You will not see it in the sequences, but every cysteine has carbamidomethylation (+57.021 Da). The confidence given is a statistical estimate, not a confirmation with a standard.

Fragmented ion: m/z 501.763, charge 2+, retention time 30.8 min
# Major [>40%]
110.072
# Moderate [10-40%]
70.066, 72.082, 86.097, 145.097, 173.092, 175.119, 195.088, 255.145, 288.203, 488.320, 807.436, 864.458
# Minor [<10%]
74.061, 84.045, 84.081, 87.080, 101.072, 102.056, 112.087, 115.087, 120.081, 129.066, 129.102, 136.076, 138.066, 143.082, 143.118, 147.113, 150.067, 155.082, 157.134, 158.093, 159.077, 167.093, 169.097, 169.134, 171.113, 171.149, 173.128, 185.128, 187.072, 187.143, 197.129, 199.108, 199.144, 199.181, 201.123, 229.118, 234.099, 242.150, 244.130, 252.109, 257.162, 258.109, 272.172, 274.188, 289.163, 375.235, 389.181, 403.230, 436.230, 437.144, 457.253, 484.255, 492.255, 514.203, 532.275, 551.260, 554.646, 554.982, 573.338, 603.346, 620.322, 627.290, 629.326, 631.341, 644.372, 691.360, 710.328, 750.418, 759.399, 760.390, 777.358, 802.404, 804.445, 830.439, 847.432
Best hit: TAADAGIDLR
Conf.: 95%
PTMs: none | Formula: C41H71N13O16 | Source protein: Diaminopimelate decarboxylase protein (FRAAL6420, Q0RBY7) | Taxon: Frankia alni | Measured neutral mass: 1001.511 Da
Matched peaks: a1 at 74.061, immonium L/I at 86.097, immonium R-NH3 at 112.087, a2 at 145.097, b2-H2O at 155.082, y1-NH3 at 158.093, b2 at 173.092, y1 at 175.119, internal AGI at 242.150, b3 at 244.130, internal AAD at 258.109, y2 at 288.203, y3 at 403.230, y5 at 573.338, y6 at 644.372, y7 at 759.399, y8 at 830.439
Probable second peptide in the scan: HGGFDLTVR, charge 2, m/z 501.26; its peaks: b2 at 195.088, b3 at 252.109, y2 at 274.188, y3 at 375.235, y4 at 488.320, b5 at 514.203, y5 at 603.346, b6 at 627.290, y6 at 750.418, y7 at 807.436, y8 at 864.458

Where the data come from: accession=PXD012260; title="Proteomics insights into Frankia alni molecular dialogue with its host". The analysed material came from Frankia alni ACN14a. Conditions of this sample: strain: ACN14a. The digestion used trypsin. MS used: Q Exactive.